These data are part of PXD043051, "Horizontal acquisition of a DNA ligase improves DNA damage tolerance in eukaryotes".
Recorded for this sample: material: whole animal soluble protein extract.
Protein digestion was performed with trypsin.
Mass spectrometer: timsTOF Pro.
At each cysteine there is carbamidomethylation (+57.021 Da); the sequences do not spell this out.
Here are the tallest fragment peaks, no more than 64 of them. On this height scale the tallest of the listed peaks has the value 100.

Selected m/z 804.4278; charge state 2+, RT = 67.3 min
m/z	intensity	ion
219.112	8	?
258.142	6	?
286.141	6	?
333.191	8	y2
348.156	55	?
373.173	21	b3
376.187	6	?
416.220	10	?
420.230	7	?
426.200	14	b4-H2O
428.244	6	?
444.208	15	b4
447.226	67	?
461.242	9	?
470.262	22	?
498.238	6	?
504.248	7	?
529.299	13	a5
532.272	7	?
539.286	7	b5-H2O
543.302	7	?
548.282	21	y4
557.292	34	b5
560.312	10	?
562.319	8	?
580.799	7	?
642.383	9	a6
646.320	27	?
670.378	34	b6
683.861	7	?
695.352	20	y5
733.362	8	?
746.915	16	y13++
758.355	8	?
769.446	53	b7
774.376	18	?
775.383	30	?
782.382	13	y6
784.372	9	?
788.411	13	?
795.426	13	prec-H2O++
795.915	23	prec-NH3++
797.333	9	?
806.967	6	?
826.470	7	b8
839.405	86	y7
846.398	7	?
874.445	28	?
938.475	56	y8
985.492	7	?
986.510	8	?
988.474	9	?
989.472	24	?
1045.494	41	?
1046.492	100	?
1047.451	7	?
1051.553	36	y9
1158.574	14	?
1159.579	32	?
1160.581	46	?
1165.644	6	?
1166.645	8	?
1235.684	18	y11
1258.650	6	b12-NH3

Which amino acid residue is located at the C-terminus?
Lysine, K.

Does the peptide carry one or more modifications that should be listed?
No, none.

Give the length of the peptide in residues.
A total of 14 residues.

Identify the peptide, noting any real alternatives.
DKEALLVGSFTNWK (99%)
Likely also present: AFEVIGDVQNEIDR, charge 2, m/z 802.90; its peaks: b2 = 219.11; b3 = 348.16; b4 = 447.23; y4 = 532.27; b5 = 560.31; y5 = 646.32; y6 = 774.38; y8 = 988.47; y9 = 1045.49; y10 = 1158.57